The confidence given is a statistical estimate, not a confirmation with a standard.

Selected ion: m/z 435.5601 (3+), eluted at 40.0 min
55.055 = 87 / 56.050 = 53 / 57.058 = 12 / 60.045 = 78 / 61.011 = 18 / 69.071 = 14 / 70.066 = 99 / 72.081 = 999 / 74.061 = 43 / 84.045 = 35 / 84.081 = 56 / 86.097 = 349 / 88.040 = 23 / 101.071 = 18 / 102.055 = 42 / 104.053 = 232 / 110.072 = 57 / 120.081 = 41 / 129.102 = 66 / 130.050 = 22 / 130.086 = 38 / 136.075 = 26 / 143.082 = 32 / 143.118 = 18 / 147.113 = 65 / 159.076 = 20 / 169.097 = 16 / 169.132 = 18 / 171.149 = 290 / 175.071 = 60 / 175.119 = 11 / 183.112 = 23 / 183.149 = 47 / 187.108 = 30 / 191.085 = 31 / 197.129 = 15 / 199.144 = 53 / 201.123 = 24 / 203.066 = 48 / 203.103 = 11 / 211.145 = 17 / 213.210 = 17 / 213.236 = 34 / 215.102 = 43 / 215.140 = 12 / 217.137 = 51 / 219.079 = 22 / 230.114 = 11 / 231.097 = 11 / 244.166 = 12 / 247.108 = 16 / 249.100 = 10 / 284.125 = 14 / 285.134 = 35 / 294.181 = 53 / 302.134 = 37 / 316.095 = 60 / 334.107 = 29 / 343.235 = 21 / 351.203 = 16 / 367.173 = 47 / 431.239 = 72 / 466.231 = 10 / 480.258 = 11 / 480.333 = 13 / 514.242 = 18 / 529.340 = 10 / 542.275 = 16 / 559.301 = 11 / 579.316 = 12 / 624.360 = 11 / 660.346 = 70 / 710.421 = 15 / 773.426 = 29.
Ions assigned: 147.113 y1, 74.061 y1 2+, 294.181 y2, 431.239 y3, 559.301 y4, 660.346 y5, 773.426 y6, 199.144 b2, 129.102 y1-H2O, 130.086 y1-NH3, 542.275 y4-NH3, 171.149 a2, 175.071 int. DS-CO, 187.108 int. VD-CO, 191.085 int. SM-CO, 197.129 int. IT-H2O, 203.066 int. DS, 215.102 int. VD, 215.140 int. IT, 219.079 int. SM, 230.114 int. TQ, 284.125 int. VDS-H2O, 285.134 int. HF, 302.134 int. VDS, 316.095 int. DSM-H2O, 334.107 int. DSM, 367.173 int. TQH, 480.258 int. ITQH, 514.242 int. TQHF, 60.045 immonium S, 72.081 immonium V, 84.045 immonium Q-NH3, 84.081 immonium K-NH3, 86.097 immonium L/I, 88.040 immonium D, 101.071 immonium Q, 104.053 immonium M, 110.072 immonium H, 120.081 immonium F
Peptide matches: {"VVDSMITQHFK": "99%"}
Modified residues: none
Formula: C58H93N15O17S
Mass error: -0.8 ppm
Backbone bonds with an ion: 7 of 10
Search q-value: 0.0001
Precursor neutral mass: 1303.658 Da
Order not fixed by the main ion series: D3-M5

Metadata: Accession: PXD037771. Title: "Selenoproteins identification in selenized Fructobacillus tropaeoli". Species of origin: Fructobacillus tropaeoli. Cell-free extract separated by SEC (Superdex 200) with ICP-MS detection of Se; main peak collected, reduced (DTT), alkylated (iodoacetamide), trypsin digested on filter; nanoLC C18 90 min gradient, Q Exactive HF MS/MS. Experimental condition: strain: CRL 2034; material: cell-free extract; medium: MRSf; time: 24 h growth; extract: size-exclusion chromatography selenium peak fraction, trypsin digest. Cleavage enzyme: trypsin. Instrument: Q Exactive HF; fragmentation: HCD.